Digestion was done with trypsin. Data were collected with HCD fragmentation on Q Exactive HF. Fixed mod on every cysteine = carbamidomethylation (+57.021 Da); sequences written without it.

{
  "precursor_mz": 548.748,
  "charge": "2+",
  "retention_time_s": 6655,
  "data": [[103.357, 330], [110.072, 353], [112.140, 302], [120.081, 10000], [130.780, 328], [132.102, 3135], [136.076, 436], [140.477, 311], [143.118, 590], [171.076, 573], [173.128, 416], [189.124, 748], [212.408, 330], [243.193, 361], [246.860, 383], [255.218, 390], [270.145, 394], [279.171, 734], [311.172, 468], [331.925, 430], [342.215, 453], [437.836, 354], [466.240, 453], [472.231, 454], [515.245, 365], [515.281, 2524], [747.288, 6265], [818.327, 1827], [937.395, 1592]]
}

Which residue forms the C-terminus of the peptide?
Leucine or isoleucine, written L/I.

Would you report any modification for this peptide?
No, nothing to report.

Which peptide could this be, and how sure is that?
1. REWCDAFL, 0.95

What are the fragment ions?
* 120.081 = immonium F
* 747.288 = b5
* 132.102 = y1
* 818.327 = b6
* 279.171 = y2
* 472.231 = b3

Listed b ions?
b3, b5 and b6.

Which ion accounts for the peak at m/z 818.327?
At m/z 818.327 the ion is b6, which denotes the first 6 residues (REWCDA), charge 1+.

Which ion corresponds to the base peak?
m/z 120.081 is assigned as immonium F, that is, the immonium ion of phenylalanine.

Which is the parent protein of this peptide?
Barrier-to-autointegration factor (BANF1, O75531), residues 82 to 89.